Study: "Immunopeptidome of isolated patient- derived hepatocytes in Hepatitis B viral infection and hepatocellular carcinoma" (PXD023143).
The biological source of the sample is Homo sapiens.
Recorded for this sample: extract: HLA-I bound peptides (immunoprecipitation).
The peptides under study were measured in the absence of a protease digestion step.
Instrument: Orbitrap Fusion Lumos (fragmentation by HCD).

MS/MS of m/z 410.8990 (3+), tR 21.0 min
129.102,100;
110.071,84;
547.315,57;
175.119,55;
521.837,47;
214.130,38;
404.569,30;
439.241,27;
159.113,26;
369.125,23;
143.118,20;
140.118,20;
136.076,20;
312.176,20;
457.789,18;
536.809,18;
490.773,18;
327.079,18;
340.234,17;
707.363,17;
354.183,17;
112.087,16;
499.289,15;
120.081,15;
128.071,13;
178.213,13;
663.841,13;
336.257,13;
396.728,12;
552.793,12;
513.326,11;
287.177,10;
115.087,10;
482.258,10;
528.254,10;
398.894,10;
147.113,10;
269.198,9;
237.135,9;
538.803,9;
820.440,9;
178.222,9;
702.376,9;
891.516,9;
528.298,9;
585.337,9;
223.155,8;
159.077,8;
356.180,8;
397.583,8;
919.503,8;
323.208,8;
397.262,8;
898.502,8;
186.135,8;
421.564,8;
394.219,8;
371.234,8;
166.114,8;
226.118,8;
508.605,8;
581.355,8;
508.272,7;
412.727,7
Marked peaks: 175.119 (y1) | 312.176 (y2) | 581.355 (y5) | 412.727 (y7++) | 490.773 (y8++) | 547.315 (y9++) | 707.363 (b6) | 354.183 (b6++) | 820.440 (b7) | 919.503 (b8) | 394.219 (y3-NH3) | 482.258 (y8-NH3++) | 538.803 (y9-NH3++) | 223.155 (a2) | 891.516 (a8) | 110.071 (imm(H)) | 112.087 (imm(R-NH3))
Suggested sequence: HLRENGIVHR [0.99]
Modified residues: none; Molecular formula: C52H87N21O14; Intensity explained: 33%; Bonds covered: 8 of 9; Precursor neutral mass: 1229.675 Da; Order taken from the database: E4-N5